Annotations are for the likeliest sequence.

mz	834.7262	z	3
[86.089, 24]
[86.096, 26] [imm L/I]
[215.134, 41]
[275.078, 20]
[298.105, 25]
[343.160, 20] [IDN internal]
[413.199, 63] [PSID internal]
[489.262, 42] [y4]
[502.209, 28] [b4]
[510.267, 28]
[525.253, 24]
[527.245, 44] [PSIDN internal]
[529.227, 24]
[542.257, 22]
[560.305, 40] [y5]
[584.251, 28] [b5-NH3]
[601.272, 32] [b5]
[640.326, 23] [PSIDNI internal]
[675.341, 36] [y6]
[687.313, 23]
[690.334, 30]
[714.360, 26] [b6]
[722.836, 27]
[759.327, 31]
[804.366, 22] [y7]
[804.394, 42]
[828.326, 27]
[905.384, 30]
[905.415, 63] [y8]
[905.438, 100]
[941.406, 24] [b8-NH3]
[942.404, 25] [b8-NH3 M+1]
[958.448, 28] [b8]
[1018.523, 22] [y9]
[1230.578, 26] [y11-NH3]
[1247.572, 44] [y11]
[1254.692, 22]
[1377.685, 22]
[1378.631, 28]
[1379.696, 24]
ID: LNNC[Carbamidomethyl]VIDEPSIDNITEDADNLK (confidence 99%)
Modifications: carbamidomethylation on C4 | Molecular formula: C103H168N28O42S | Backbone bonds with an ion: 11 of 21 | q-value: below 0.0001 | Protein match: Transmembrane protein 200A (TMEM200A, Q86VY9) | Organism: Homo sapiens

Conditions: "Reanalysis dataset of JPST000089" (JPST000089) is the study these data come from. Species sampled: Homo sapiens. Protease: trypsin. Tandem mass spectra were obtained on TripleTOF 5600.